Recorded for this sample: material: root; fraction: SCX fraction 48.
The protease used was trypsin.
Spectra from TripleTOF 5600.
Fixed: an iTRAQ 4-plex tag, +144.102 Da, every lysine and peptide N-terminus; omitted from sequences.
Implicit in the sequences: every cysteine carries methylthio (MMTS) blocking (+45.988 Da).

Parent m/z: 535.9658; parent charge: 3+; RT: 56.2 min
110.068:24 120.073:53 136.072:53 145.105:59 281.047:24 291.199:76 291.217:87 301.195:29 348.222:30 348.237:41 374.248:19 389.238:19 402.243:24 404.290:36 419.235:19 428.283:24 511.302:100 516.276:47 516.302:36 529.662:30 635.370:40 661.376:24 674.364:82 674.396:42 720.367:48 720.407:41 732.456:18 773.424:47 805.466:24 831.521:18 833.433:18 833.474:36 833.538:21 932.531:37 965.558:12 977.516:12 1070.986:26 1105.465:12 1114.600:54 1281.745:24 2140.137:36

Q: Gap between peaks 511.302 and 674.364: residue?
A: The step is 163.062; tyrosine (Y) has residue mass 163.063 and matches it.

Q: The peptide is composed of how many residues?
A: 13 residues long.

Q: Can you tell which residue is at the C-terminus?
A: That is lysine (K).

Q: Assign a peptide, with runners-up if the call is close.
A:
* IGSGGFGIVYYGK | 0.99

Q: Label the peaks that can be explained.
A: 291.22: y1; 348.24: y2; 374.25: a3; 402.24: b3; 511.30: y3; 674.36: y4; 720.37: b7; 773.42: y5; 805.47: a8; 833.47: b8; 932.53: b9

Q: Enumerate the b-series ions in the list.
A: b3, b7, b8 and b9.

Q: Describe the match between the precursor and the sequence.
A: Theoretical m/z = 535.9675, thus error = -3.1 ppm.

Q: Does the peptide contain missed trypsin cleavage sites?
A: Zero missed sites.